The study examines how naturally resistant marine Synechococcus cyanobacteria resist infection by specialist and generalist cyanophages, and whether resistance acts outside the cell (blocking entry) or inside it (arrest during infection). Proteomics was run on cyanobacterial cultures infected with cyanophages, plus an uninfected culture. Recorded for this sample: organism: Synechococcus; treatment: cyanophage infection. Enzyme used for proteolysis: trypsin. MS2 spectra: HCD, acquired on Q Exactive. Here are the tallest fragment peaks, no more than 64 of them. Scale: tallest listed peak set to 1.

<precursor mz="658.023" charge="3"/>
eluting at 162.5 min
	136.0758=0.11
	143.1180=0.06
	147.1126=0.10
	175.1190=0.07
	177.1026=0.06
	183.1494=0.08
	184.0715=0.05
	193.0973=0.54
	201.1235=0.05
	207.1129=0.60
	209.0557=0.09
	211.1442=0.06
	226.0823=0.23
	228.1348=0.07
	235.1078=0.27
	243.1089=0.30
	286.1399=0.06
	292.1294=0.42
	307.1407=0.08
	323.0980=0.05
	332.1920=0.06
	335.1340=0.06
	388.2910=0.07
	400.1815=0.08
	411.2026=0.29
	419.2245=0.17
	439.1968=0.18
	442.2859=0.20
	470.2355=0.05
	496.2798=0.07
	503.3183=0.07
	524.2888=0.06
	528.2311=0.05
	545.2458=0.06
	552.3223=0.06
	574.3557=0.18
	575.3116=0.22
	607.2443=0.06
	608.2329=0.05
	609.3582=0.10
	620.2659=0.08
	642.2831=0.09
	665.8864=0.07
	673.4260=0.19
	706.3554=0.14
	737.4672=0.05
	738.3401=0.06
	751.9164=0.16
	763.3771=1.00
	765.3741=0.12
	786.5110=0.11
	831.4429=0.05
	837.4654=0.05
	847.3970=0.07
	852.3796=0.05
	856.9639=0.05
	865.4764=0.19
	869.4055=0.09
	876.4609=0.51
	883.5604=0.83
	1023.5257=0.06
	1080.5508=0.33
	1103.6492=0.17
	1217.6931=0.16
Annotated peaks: no ion series assigned
Suggested sequence: no confident match
Observed mass: 1971.047 Da